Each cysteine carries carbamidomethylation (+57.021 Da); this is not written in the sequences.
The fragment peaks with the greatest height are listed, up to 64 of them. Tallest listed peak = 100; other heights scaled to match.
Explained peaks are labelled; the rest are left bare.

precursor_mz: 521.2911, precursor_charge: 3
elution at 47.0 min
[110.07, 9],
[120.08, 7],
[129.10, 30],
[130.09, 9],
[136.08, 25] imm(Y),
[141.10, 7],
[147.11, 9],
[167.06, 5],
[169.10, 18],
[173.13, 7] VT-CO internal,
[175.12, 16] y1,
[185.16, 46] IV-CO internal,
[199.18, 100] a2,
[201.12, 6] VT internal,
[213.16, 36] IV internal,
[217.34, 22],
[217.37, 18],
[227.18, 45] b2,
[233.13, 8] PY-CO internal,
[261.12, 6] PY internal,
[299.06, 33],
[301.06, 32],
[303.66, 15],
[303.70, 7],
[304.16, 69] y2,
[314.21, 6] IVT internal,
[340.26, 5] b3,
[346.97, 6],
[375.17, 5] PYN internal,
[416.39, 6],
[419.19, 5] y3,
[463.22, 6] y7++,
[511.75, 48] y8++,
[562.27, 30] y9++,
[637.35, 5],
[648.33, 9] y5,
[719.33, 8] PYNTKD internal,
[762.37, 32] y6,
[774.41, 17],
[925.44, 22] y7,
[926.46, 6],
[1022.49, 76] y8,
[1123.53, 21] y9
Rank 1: LIIVTPYNTKDER (99%)
Explained intensity: 71% | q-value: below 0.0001 | Measured neutral mass: 1560.851 Da | Order taken from the database: T9-K10

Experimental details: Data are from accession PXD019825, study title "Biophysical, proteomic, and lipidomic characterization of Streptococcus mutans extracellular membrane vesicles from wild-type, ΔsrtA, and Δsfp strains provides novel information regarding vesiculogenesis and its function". Species: Streptococcus mutans serotype C. Experimental condition: material: cytoplasmic membrane; medium: Terleckyj defined medium; genotype: wild type. enzyme=trypsin. The experiment used Q Exactive HF as its mass spectrometer.